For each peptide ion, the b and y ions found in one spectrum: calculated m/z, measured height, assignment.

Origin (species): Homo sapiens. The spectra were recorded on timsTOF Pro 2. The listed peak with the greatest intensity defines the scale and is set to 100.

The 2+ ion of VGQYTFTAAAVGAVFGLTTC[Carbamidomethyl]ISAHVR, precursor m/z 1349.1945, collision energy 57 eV
549.267[55] b5
569.315[63] y5
696.335[38] b6
797.383[14] b7
939.457[51] b9
1044.526[100] y9
1109.563[16] b11
1531.805[56] y14
1588.826[34] y15
1687.895[16] y16

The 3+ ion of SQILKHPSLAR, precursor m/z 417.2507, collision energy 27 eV
272.166[8] y5^2
329.182[8] b3
340.696[15] y6^2
359.240[32] y3
446.272[31] y4
517.827[16] y9^2
543.325[100] y5
680.384[36] y6
707.420[19] b6
808.479[20] y7
921.563[23] y8

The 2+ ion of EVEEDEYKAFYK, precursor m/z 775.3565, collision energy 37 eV
229.118[87] b2
310.176[49] y2
358.161[79] b3
457.245[32] y3
528.282[54] y4
602.230[37] b5
656.377[100] y5
731.273[37] b6
819.440[99] y6
948.483[15] y7
1063.510[88] y8
1192.552[19] y9
1240.537[18] b10
1321.595[38] y10

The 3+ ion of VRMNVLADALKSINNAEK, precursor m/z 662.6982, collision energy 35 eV
276.155[100] y2
347.193[67] y3
387.217[100] b3
392.729[33] b7^2
450.242[46] b8^2
452.248[31] y8^2
485.761[31] b9^2
508.790[14] y9^2
544.309[31] y10^2
575.278[32] y5
600.329[17] b5
649.866[81] b12^2
688.362[60] y6
713.413[39] b6
743.417[99] y14^2
775.394[44] y7
784.450[15] b7
899.477[29] b8
903.489[60] y8
920.491[79] b17^2
970.514[68] b9
1083.598[32] b10
1087.611[50] y10

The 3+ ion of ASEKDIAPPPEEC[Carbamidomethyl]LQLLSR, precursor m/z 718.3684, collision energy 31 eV
262.151[29] y2
358.185[26] b7^2
375.235[36] y3
406.711[56] b8^2
416.214[20] b4
455.237[30] b9^2
488.319[58] y4
531.241[19] b5
568.285[8] b11^2
616.378[74] y5
622.819[32] y10^2
632.806[26] b12^2
644.325[33] b6
671.345[53] y11^2
715.362[100] b7
719.872[59] y12^2
729.462[8] y6
812.415[17] b8
833.393[19] b15^2
889.492[38] y7
909.468[17] b9
933.493[51] y16^2
1018.535[9] y8
1147.578[37] y9
1244.630[72] y10
1264.606[67] b12
1341.683[10] y11

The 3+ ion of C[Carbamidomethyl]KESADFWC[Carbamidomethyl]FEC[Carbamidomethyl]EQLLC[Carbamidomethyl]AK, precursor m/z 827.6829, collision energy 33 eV
378.181[80] y3
418.175[31] b3
419.674[70] b7^2
491.265[100] y4
511.244[66] y8^2
512.713[83] b8^2
592.729[62] b9^2
604.349[54] y5
691.272[66] b6
732.407[61] y6
810.799[98] b12^2
822.354[92] y12^2
838.340[54] b7
861.450[52] y7
939.350[89] b14^2
1021.481[80] y8
1024.419[41] b8
1167.968[70] b18^2
1184.450[12] b9
1297.592[46] y10